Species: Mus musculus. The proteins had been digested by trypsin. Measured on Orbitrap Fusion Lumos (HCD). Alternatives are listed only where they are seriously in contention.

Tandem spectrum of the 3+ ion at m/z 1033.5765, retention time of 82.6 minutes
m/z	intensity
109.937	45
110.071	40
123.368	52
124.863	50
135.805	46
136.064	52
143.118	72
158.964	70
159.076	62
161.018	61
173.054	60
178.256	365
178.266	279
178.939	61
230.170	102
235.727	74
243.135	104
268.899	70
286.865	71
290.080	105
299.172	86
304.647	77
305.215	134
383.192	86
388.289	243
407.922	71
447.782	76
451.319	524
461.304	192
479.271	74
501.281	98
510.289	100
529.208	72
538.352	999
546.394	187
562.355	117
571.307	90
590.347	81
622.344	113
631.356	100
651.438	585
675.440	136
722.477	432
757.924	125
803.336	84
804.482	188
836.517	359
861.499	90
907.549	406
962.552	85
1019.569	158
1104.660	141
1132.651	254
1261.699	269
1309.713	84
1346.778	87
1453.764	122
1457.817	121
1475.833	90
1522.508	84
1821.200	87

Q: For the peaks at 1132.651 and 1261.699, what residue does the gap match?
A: The gap amounts to 129.048; the matching residue is glutamate (E) at residue mass 129.043.

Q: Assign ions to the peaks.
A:
451.319 y1
538.352 y2
651.438 y3
722.477 y4
836.517 y5
907.549 y6
1309.713 y9
1453.764 y11
546.394 b2
675.440 b3
804.482 b4
861.499 b5
962.552 b6
1019.569 b7
510.289 b7^2
1132.651 b8
1261.699 b9
631.356 b9^2
1475.833 b11
501.281 b7-18^2
622.344 b9-18^2
1457.817 b11-18
757.924 b12-18^2
1104.660 a8
159.076 GT internal
243.135 IE internal
290.080 C[+57.0215]E internal
299.172 IAN internal
562.355 K[+304.2071]E internal
305.215 whole tag

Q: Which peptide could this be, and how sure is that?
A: IK[+304.2071]EEGTGIELTGIGSC[+57.0215]EIANALSK[+304.2071]
Probability correct: 90%
Also possible: none